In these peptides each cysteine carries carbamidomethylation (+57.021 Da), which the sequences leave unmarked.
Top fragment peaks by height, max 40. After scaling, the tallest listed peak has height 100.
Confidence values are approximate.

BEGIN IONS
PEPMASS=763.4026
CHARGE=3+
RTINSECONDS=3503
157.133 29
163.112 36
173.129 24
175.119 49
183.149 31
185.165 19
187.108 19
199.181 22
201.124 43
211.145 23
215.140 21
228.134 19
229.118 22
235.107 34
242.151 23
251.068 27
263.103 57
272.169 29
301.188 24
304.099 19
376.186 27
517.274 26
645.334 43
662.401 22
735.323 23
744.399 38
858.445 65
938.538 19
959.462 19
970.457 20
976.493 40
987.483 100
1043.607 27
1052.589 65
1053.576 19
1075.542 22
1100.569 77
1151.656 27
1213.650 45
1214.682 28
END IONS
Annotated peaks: y1 at 175.12, internal LD-CO at 201.12, internal QV at 228.13, internal LD at 229.12, a2 at 235.11, internal IQ at 242.15, b2 at 263.10, y4 at 517.27, y5 at 645.33, b7 at 735.32, y6 at 744.40, y7 at 858.45, y8-NH3 at 970.46, y8 at 987.48, b10 at 1075.54, y9 at 1100.57, y10 at 1213.65
Top candidate: FDVNTSAIQVLIENVQNLDR [secure]
Mods: none
Formula: C99H162N28O34
Monoisotopic mass: 2287.1808 Da
Error: +2.2 ppm
Share of listed intensity explained: 53%
Bond coverage: 10 of 19
Neutral mass: 2287.186 Da
Likely interfering peptide: DFLVNYIFLAVGR/2 at m/z 763.92, with b3 at 376.19, y6 at 662.40, y9 at 1052.59, y10 at 1151.66

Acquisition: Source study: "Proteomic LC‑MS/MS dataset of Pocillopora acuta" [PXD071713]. Sample species: Pocillopora acuta. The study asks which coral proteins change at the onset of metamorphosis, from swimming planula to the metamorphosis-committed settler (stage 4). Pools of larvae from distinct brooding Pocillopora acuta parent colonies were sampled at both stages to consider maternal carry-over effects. Sample conditions: material: whole larvae (pool of 10); time: stage 4 settler. Enzyme: trypsin. Instrument and fragmentation method: Q Exactive HF, HCD.